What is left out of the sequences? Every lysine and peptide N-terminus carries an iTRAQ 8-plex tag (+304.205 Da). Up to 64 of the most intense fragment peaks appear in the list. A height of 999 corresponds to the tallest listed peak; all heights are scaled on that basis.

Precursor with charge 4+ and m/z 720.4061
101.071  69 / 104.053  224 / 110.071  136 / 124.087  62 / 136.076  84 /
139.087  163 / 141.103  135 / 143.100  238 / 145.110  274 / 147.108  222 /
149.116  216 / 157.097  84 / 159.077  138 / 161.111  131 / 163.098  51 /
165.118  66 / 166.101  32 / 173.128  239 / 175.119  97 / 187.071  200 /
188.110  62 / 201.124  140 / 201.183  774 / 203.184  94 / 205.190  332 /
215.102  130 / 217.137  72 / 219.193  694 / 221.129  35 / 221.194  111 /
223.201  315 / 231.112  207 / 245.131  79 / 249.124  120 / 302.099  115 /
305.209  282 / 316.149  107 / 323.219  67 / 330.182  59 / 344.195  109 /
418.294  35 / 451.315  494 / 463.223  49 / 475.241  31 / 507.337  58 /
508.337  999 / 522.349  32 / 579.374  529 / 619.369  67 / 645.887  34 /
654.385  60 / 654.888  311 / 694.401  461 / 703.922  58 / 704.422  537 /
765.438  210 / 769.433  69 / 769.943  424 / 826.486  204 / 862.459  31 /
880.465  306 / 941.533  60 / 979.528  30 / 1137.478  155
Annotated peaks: 451.32 y1 +K, 508.34 y2 +G, 579.37 y3 +A, 694.40 y4 +D, 765.44 y5 +A, 880.47 y6 +D, 979.53 y7 +V, 619.37 b6²⁺, 654.89 b7²⁺ +A, 704.42 b8²⁺ +V, 769.94 b9²⁺ +M, 826.49 b10²⁺ +L, 862.46 y6-H2O, 645.89 b7-H2O²⁺, 941.53 b12-H2O²⁺, 159.08 int. DA-CO, 173.13 int. TV-CO, 187.07 int. DA, 201.12 int. TV, 215.10 int. VD, 217.14 int. ML-CO, 221.13 int. FT-CO, 231.11 int. FT-H2O, 245.13 int. ML, 249.12 int. FT, 302.10 int. DAD, 316.15 int. TVD, 101.07 imm Q, 104.05 imm M, 305.21 intact tag
Call: SKSPQTAVMLFTVDADAGK
Confidence: confident
Next best: none
Modifications: only the fixed ones; Formula: C106[13C]21H212N31[15N]3O38S; Calculated monoisotopic mass: 2877.6038 Da; Error: -3.0 ppm; Backbone bonds with an ion: 12 of 18; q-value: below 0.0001; Organism: Acanthochromis polyacanthus; Order taken from the database: S1-T6, F11-T12

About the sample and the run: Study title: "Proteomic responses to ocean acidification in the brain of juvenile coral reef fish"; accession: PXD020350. Sample origin: Acanthochromis polyacanthus. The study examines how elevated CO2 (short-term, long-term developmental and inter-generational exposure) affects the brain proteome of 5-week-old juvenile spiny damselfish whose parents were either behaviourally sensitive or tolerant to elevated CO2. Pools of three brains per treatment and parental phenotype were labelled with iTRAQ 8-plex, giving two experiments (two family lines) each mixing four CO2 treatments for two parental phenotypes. enzyme=trypsin. What were the spectra measured on? Q Exactive HF.